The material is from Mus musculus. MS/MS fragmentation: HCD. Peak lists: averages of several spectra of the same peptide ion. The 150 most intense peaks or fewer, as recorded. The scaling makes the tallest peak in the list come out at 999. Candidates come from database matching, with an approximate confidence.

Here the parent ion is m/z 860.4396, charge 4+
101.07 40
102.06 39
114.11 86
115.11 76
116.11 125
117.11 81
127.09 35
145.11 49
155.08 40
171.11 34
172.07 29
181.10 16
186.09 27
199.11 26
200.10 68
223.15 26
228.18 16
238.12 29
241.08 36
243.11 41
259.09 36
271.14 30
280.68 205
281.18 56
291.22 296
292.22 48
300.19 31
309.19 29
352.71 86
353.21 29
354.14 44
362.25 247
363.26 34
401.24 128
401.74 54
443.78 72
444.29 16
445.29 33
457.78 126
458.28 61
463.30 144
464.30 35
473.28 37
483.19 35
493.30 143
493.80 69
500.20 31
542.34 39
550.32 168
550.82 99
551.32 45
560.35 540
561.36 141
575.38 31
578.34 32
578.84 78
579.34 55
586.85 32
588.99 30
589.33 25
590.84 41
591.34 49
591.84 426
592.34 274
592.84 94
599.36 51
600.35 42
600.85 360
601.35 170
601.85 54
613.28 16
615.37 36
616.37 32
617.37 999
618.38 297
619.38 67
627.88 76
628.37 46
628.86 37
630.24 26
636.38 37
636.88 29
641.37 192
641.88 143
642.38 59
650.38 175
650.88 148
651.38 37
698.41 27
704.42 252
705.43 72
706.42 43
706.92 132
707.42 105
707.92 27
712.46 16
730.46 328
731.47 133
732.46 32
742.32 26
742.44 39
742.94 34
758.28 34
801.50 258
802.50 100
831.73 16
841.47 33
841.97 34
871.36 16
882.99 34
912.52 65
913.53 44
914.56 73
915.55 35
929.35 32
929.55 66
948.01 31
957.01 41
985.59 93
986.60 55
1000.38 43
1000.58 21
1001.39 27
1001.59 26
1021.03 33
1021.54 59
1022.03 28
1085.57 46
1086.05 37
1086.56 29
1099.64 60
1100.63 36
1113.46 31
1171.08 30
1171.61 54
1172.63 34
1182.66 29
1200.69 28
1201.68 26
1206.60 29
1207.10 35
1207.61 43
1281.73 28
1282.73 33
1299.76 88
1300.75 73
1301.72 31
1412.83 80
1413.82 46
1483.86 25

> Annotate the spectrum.
y1 +K[+144.1021] = 291.22 | y2 +A = 362.25 | y3 +T = 463.30 | y4 +P = 560.35 | y4^2 = 280.68 | y5 +G = 617.37 | y5^2 = 309.19 | y6 +L = 730.46 | y8 +QA = 929.55 | b3 +[+144.1021]-K[+144.1021]SA = 575.38 | b4 +E = 704.42 | b4^2 = 352.71 | b5^2 +P = 401.24 | b6 +L = 914.56 | b6^2 = 457.78 | b7 +A = 985.59 | b7^2 = 493.30 | b8 +N = 1099.64 | b8^2 = 550.32 | b9 +T = 1200.69 | b9^2 = 600.85 | b10 +V = 1299.76 | b10^2 = 650.38 | b11 +L = 1412.83 | b11^2 = 706.92 | b12^2 +A = 742.44 | y3-18 = 445.29 | y3-18^2 = 223.15 | y4-18 = 542.34 | y5-18 = 599.36 | y5-17 = 600.35 | y5-18^2 = 300.19 | y6-18 = 712.46 | y8-17 = 912.52 | b9-18^2 = 591.84 | b10-17 = 1282.73 | b10-18^2 = 641.37 | b11-17^2 = 698.41 | b14-98^2 = 841.47 | b17-98^2 = 1021.03 | b18-98^2 = 1085.57 | int. GP-28 = 127.09 | int. GP = 155.08 | int. LG = 171.11 | int. GN = 172.07 | int. PT-18 = 181.10 | int. AN = 186.09 | int. PT = 199.11 | int. AQ = 200.10 | int. EE-18 = 241.08 | int. GNA = 243.11 | int. EE = 259.09 | int. AQA = 271.14 | imm Q = 101.07 | imm E = 102.06 | cleaved tag = 145.11 | tag reporter = 114.11 | tag reporter = 115.11 | tag reporter = 116.11 | tag reporter = 117.11 | y4^2 M+1 = 281.18 | y1 M+1 = 292.22 | b4^2 M+1 = 353.21 | y2 M+1 = 363.26 | b5^2 M+1 = 401.74 | b6^2 M+1 = 458.28 | y3 M+1 = 464.30 | b7^2 M+1 = 493.80 | b8^2 M+1 = 550.82 | b8^2 M+2 = 551.32 | y4 M+1 = 561.36 | b9-18^2 M+1 = 592.34 | b9-18^2 M+2 = 592.84 | b9^2 M+1 = 601.35 | b9^2 M+2 = 601.85 | y5 M+1 = 618.38 | y5 M+2 = 619.38 | b10-18^2 M+1 = 641.88 | b10-18^2 M+2 = 642.38 | b10^2 M+1 = 650.88 | b10^2 M+2 = 651.38 | b4 M+1 = 705.43 | b4 M+2 = 706.42 | b11^2 M+1 = 707.42 | b11^2 M+2 = 707.92 | y6 M+1 = 731.47 | y6 M+2 = 732.46 | b12^2 M+1 = 742.94 | b14-98^2 M+1 = 841.97 | y8-17 M+1 = 913.53 | b6 M+1 = 915.55 | b7 M+1 = 986.60 | b17-98^2 M+1 = 1021.54 | b18-98^2 M+1 = 1086.05 | b18-98^2 M+2 = 1086.56 | b8 M+1 = 1100.63 | b9 M+1 = 1201.68 | b10 M+1 = 1300.75 | b11 M+1 = 1413.82

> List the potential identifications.
[+144.1021]-K[+144.1021]SAEPLANTVLAS[+79.9663]ETEEEGNAQALGPTAK[+144.1021]
ID confidence: fairly confident
Lower-ranked matches: [+144.1021]-K[+144.1021]SAEPLANTVLASET[+79.9663]EEEGNAQALGPTAK[+144.1021] - doubtful
These differ only in where the modification sits.

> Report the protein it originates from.
Treacle protein (Tcof1, O08784), residues 157 to 185.

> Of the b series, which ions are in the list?
b3, b4, b5, b6, b7, b8, b9, b10, b11 and b12.

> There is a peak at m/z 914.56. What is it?
m/z 914.56 is identified as b6, representing the first 6 residues (KSAEPL), charge 1+.